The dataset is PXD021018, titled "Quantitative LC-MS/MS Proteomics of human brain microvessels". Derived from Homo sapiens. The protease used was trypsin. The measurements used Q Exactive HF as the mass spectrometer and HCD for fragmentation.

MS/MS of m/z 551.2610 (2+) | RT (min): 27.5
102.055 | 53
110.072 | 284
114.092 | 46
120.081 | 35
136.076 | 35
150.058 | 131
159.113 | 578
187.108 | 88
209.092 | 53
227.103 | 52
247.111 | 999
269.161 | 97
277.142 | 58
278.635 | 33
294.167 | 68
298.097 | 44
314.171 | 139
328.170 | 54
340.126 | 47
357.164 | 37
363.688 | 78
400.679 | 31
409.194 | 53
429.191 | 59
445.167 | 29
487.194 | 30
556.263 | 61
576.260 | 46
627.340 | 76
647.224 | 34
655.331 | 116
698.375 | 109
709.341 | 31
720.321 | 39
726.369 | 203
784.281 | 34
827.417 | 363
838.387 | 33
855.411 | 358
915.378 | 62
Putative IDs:
- HRDFVAEPM	very strong
Modified residues: none | Matched intensity: 69% | Cleavages seen: 7 of 8 | Protein: Barrier-to-autointegration factor (BANF1, O75531) | Cleavage: one end was not made by the enzyme | Residues the ladder does not order: H1-R2
Fragment matches: 102.055 E immonium; 110.072 H immonium; 120.081 F immonium; 150.058 y1; 209.092 int EP-H2O; 227.103 int EP; 247.111 y2; 277.142 b2-NH3; 278.635 b4 2+; 294.167 b2; 328.170 b5 2+; 363.688 b6 2+; 409.194 b3; 556.263 b4; 627.340 a5; 655.331 b5; 698.375 a6; 709.341 b6-NH3; 726.369 b6; 827.417 a7; 838.387 b7-NH3; 855.411 b7